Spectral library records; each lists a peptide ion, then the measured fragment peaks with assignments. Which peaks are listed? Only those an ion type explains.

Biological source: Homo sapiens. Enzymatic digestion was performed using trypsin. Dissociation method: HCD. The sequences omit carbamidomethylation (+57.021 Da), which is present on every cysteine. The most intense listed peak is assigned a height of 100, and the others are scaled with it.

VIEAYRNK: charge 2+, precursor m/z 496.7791
102.054 (2) [imm(E)]
129.102 (3) [y1-H2O]
130.086 (2) [y1-NH3]
147.113 (3) [y1]
185.165 (70) [a2]
213.160 (25) [b2]
215.140 (2) [int(IE-CO)]
243.134 (4) [int(IE)]
261.157 (1) [y2]
342.203 (4) [b3]
381.698 (3) [y6-H2O 2+]
390.703 (6) [y6 2+]
417.258 (2) [y3]
447.246 (17) [y7 2+]
488.268 (2) [prec-NH3 2+]
580.322 (6) [y4]
634.330 (2) [y5-NH3]
651.357 (28) [y5]
763.376 (6) [y6-NH3]
780.399 (100) [y6]
893.480 (17) [y7]
Conf.: 99%

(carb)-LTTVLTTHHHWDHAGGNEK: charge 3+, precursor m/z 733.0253
157.097 (84) [b1]
185.091 (16) [int(TT-H2O)]
203.102 (15) [int(TT)]
240.134 (48) [b2-H2O]
258.144 (23) [b2]
275.125 (20) [int(HH)]
341.181 (100) [b3-H2O]
440.250 (52) [b4-H2O]
447.219 (15) [y4]
504.242 (28) [y5]
575.281 (67) [y6]
644.294 (18) [y11 2+]
712.338 (56) [y7]
870.394 (51) [y15 2+]
1020.994 (19) [y18 2+]
1150.502 (22) [y10]
Conf.: 99%

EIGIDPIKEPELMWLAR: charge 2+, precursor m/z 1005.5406
143.118 (11) [int(IG-CO)]
171.113 (10) [int(IG)]
175.119 (21) [y1]
183.150 (22) [int(PI-CO)]
211.145 (8) [int(PI)]
215.140 (29) [a2]
225.124 (10) [b2-H2O]
243.134 (18) [b2]
282.146 (10) [b3-H2O]
286.140 (17) [int(GID)]
300.155 (26) [b3]
326.172 (8) [int(IDP)]
339.239 (13) [int(PIK)]
395.231 (10) [b4-H2O]
399.226 (8) [int(IGID)]
468.283 (27) [int(PIKE)]
510.258 (12) [b5-H2O]
528.271 (9) [b5]
636.843 (20) [y10 2+]
741.911 (79) [y12 2+]
789.449 (8) [y6]
799.429 (16) [y13 2+]
884.482 (24) [y15 2+]
941.021 (9) [y16 2+]
977.534 (11) [b9-H2O]
995.544 (13) [b9]
996.538 (76) [prec-H2O 2+]
1015.540 (100) [y8]
1144.585 (54) [y9]
1272.681 (39) [y10]
1482.817 (56) [y12]
1597.843 (18) [y13]
Conf.: 99%

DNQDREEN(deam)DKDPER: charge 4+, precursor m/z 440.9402
102.055 (24) [imm(E)]
175.119 (18) [y1]
201.110 (13) [y3 2+]
213.050 (8) [b2-NH3]
230.078 (7) [b2]
244.129 (12) [int(DK)]
380.185 (50) [y6 2+]
401.215 (100) [y3]
437.702 (17) [y7 2+]
468.539 (35) [y11 3+]
493.217 (6) [y8-H2O 2+]
502.215 (15) [y8 2+]
511.229 (24) [y12 3+]
516.241 (40) [y4]
549.237 (7) [y13 3+]
Conf.: 95%

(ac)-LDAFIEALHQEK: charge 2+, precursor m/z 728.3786
110.071 (11) [imm(H)]
120.081 (19) [imm(F)]
128.107 (43) [a1]
129.102 (9) [y1-H2O]
130.086 (9) [y1-NH3]
147.112 (9) [y1]
243.133 (12) [a2]
253.118 (7) [b2-H2O]
271.129 (58) [b2]
314.170 (8) [a3]
324.155 (8) [b3-H2O]
342.166 (100) [b3]
386.205 (5) [y3-H2O]
387.191 (7) [y3-NH3]
404.215 (8) [y3]
489.235 (17) [b4]
541.274 (22) [y4]
557.805 (6) [y9 2+]
593.316 (7) [y10 2+]
602.317 (6) [b5]
654.357 (9) [y5]
725.392 (18) [y6]
836.438 (8) [y7-H2O]
854.433 (58) [y7]
897.482 (6) [b8-H2O]
967.519 (50) [y8]
1114.582 (30) [y9]
1185.637 (20) [y10]
1300.656 (17) [y11]
Conf.: 99%

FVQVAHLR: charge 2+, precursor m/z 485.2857
101.072 (16) [imm(Q)]
110.072 (11) [imm(H)]
120.081 (59) [imm(F)]
175.119 (10) [y1]
200.140 (4) [int(VQ-CO)]
219.149 (82) [a2]
228.134 (8) [int(VQ)]
247.144 (21) [b2]
288.203 (6) [y2]
322.188 (2) [int(AHL)]
353.703 (25) [y6-NH3 2+]
362.216 (12) [y6 2+]
375.203 (18) [b3]
411.751 (13) [y7 2+]
425.262 (12) [y3]
474.271 (2) [b4]
496.299 (38) [y4]
595.368 (55) [y5]
706.399 (13) [y6-NH3]
723.427 (100) [y6]
822.495 (6) [y7]
Conf.: 99%